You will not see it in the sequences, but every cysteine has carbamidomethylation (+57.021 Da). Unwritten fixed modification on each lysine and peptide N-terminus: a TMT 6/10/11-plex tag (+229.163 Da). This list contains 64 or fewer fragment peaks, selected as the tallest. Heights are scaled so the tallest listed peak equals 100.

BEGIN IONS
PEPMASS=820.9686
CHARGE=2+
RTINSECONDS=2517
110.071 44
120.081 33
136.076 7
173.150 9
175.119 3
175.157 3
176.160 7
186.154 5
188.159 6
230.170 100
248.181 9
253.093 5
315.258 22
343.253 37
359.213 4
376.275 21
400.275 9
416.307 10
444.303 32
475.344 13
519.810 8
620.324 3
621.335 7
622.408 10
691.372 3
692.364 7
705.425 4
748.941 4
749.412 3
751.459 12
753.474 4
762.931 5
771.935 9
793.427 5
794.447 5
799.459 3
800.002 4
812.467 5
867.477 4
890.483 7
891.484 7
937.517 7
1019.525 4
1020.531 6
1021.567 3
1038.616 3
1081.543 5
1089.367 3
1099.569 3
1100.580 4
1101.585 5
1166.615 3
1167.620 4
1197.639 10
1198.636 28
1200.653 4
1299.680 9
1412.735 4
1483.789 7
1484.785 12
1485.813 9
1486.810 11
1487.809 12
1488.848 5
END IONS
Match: LTPYADEFKV
Match confidence: 99%
Mods: only the fixed ones | Formula: C72[13C]8H123N13[15N]2O21 | Theoretical neutral mass: 1639.9227 Da | Cleavages seen: 7 of 9 | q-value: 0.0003 | Protein match: Apolipoprotein A-IV (APOA4, P06727) | Protein positions: 201-210 | Taxon: Homo sapiens | Observed mass: 1639.923 Da | Stretches of unproven order: A5-D6, K9-V10
Interpreted peaks: 475.344 = y2, 622.408 = y3, 751.459 = y4, 937.517 = y6, 1100.580 = y7, 1197.639 = y8, 343.253 = b1, 444.303 = b2, 890.483 = b6, 1019.525 = b7, 315.258 = a1, 416.307 = a2, 812.467 = prec-NH3(2+), 120.081 = immonium F, 136.076 = immonium Y, 230.170 = tag ion, 891.484 = b6+i, 1101.585 = y7+i

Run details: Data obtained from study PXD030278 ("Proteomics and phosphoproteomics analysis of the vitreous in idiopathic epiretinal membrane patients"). This sample is of Homo sapiens origin. For digestion, trypsin was used. Data were collected with HCD fragmentation on Orbitrap Exploris 480.